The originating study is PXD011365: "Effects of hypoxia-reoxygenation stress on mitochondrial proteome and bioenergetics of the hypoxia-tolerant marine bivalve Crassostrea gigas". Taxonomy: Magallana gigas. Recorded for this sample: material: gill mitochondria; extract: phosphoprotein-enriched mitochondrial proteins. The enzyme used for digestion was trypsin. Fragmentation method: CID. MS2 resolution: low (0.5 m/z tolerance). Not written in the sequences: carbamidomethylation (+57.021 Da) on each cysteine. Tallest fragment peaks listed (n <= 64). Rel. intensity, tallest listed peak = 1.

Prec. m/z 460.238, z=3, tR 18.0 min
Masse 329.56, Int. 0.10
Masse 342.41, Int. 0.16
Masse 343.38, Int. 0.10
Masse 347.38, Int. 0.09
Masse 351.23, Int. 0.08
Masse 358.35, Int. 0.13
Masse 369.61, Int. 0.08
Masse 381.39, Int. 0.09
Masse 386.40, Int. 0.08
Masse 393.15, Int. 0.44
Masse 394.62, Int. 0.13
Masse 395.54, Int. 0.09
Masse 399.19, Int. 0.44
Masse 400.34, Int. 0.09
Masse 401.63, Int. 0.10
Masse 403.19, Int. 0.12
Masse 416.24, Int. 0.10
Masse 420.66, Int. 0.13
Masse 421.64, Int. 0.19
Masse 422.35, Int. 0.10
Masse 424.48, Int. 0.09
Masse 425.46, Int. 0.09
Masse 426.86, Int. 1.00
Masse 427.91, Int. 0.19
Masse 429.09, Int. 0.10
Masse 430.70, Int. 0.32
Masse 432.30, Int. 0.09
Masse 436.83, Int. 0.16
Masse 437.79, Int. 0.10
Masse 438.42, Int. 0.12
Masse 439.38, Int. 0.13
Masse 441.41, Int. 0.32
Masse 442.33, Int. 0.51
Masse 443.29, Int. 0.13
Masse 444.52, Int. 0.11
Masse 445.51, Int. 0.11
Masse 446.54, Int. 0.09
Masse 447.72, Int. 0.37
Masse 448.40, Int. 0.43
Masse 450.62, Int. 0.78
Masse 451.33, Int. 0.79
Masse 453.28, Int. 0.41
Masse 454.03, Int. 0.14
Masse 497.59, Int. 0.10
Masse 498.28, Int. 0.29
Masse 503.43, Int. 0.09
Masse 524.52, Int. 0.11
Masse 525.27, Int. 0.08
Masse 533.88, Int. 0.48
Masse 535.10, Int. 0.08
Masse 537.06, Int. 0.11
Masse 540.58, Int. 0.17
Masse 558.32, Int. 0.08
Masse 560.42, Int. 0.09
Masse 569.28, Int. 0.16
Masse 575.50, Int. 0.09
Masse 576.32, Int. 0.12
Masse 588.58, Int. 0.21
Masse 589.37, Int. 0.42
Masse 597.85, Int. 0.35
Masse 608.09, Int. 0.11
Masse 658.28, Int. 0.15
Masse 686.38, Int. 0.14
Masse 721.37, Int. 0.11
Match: ALQHSALCVSHR, 99%
Calculated mass: 1377.6936 Da
Cleavages seen: 6 of 11
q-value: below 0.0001
Measured neutral mass: 1377.692 Da
Matched peaks: 386.40 [y(6)++], 399.19 [y(3)], 400.34 [y(3) 13C], 441.41 [b(8)++], 498.28 [y(4)], 533.88 [y(9)++], 597.85 [y(10)++], 658.28 [y(5)], 721.37 [b(7)]